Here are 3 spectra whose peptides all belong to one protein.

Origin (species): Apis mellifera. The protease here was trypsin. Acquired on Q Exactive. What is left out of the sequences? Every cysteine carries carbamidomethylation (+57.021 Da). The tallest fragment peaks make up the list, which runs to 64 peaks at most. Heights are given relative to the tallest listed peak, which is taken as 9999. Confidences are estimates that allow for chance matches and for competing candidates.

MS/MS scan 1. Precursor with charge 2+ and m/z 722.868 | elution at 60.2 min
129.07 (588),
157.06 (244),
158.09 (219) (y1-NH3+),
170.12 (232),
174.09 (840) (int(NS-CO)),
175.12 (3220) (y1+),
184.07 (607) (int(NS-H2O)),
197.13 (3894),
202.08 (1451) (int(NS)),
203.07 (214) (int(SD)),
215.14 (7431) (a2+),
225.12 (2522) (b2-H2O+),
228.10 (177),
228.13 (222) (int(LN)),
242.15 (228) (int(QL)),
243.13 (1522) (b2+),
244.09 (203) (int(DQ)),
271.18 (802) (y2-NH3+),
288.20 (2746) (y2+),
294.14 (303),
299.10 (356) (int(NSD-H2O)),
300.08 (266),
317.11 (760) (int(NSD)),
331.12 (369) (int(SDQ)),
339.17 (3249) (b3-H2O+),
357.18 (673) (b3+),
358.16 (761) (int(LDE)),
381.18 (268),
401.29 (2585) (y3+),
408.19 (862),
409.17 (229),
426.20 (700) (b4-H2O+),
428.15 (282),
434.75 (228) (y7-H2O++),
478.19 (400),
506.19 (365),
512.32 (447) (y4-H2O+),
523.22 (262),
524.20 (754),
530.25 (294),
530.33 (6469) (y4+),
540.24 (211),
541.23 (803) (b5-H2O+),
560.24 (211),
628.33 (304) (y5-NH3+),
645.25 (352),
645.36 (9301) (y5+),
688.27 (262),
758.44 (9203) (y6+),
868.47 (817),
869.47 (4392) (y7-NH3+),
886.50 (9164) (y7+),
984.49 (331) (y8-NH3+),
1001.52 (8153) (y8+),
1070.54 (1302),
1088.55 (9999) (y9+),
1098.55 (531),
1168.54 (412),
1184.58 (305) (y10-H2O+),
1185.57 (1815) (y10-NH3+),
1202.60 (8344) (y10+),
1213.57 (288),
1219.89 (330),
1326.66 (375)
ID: ELNSDQLDEILR, confident

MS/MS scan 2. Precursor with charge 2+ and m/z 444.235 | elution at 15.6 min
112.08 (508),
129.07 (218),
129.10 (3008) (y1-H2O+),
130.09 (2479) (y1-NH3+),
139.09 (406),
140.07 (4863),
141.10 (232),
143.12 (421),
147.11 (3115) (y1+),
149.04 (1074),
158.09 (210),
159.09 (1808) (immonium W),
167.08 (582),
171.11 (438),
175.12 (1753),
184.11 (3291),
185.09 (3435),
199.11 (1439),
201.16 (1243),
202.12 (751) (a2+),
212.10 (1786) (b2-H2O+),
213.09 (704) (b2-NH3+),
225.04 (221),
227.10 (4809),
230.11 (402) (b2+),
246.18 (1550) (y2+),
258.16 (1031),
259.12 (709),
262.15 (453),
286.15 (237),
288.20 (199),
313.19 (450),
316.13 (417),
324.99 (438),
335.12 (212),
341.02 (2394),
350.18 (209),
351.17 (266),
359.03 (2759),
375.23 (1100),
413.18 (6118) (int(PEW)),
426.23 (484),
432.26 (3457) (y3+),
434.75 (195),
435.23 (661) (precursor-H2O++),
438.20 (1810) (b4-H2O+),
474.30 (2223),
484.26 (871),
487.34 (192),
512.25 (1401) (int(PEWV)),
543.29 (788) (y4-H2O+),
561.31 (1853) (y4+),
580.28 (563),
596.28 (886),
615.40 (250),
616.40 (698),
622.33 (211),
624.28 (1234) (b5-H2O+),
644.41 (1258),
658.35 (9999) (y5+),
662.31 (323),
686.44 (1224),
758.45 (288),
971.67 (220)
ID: QTPEWVK, confident

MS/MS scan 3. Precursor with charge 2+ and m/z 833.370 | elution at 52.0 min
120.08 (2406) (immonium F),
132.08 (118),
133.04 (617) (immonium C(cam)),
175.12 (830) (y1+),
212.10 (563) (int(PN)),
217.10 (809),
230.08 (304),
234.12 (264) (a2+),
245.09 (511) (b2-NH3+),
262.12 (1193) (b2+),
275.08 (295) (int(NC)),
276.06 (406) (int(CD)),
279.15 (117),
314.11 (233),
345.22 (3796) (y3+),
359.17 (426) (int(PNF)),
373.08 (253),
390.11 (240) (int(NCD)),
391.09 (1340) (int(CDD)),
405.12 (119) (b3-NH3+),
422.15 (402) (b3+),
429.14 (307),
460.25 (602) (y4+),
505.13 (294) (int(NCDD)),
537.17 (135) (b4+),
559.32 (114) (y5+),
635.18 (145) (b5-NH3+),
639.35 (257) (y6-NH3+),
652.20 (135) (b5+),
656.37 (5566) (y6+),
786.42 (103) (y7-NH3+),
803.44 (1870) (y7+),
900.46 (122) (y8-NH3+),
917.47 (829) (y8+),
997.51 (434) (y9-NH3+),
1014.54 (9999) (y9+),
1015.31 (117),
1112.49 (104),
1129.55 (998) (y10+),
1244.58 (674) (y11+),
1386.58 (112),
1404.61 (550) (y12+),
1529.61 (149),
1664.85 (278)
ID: FNCDDPNFPVDGLR, confident

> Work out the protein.
Sodium/potassium-transporting ATPase subunit alpha (LOC411083, A0A7M7IHQ2).

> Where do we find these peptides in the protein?
QTPEWVK (103-109), FNCDDPNFPVDGLR (589-602), ELNSDQLDEILR (690-701).

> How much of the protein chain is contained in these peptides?
Of the 1077 residues in the protein, the peptides cover 33, or 3%.